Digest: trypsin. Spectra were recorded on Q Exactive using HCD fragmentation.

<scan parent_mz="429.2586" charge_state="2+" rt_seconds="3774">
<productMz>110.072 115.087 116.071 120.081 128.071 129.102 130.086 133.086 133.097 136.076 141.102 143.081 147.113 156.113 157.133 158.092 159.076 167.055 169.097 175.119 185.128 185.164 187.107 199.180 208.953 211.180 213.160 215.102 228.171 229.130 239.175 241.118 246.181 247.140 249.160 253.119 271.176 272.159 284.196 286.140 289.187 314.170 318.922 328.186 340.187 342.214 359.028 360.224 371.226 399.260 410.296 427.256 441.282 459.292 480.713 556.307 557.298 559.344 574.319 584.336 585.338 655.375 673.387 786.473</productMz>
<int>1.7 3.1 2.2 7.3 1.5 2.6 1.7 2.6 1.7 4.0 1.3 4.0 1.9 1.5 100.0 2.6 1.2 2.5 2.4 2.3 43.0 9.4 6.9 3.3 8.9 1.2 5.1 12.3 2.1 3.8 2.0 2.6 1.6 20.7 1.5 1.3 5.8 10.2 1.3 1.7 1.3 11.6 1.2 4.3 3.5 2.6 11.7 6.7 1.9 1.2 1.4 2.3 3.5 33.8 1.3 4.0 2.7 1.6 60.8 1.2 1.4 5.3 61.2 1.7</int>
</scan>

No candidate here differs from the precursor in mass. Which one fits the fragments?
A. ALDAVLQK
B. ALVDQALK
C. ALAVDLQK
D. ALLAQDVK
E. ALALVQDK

It's B: ALVDQALK. Matching b and y ions: 4 for A, 7 for B, 4 for C, 5 for D and 4 for E.

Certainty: 99%
Fragment ions: y1 (147.11), y4 (459.29), y5 (574.32), y6 (673.39), y7 (786.47), b2 (185.13), b3 (284.20), y1-H2O (129.10), y1-NH3 (130.09), y4-H2O (441.28), y5-H2O (556.31), y5-NH3 (557.30), y6-H2O (655.38), a2 (157.13), LV-CO internal (185.16), VD-CO internal (187.11), LV internal (213.16), VD internal (215.10), LVD internal (328.19)